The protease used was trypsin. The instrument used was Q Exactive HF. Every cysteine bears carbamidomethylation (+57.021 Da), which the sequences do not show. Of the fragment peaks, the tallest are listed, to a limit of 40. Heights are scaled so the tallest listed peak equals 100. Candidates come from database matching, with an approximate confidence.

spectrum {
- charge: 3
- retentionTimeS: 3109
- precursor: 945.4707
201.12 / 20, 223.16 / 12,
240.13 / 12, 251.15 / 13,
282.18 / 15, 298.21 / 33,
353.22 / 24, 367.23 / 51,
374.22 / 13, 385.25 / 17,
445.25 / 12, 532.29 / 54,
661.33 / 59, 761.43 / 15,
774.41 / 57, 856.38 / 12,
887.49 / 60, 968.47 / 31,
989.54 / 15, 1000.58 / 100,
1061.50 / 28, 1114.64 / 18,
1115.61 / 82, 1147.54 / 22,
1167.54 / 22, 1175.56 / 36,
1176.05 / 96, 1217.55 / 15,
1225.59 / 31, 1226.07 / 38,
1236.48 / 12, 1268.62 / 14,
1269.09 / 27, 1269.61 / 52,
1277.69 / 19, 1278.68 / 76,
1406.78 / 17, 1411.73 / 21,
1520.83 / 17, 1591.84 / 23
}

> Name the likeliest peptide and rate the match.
{"ALLSVGGDADNDDANKYN(+0.98)LLLESAQAR": "strong"}

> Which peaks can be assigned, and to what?
- 1000.58: y9
- 1176.05: y22^2+
- 1115.61: y10
- 1278.68: y11
- 887.49: y8
- 661.33: y6
- 774.41: y7
- 532.29: y5
- 367.23: b4-H2O
- 298.21: b3
- 1225.59: y23^2+
- 968.47: y17^2+
- 1061.50: y19^2+
- 1269.09: y24^2+
- 1591.84: y14
- 1167.54: y22-NH3^2+
- 1147.54: y21^2+
- 201.12: internal LS
- 385.25: b4
- 1520.83: y13
- 1406.78: y12
- 374.22: y3
- 445.25: y4

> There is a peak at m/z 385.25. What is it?
m/z: 385.25 | Ion: b4 | Description: the first 4 residues (ALLS), charge 1+

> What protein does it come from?
Chitinase-like protein EN03 isoform X1 (LOC113519442, A0A6J1X3D8), residues 109 to 135; number of other genes with the same peptide: 1.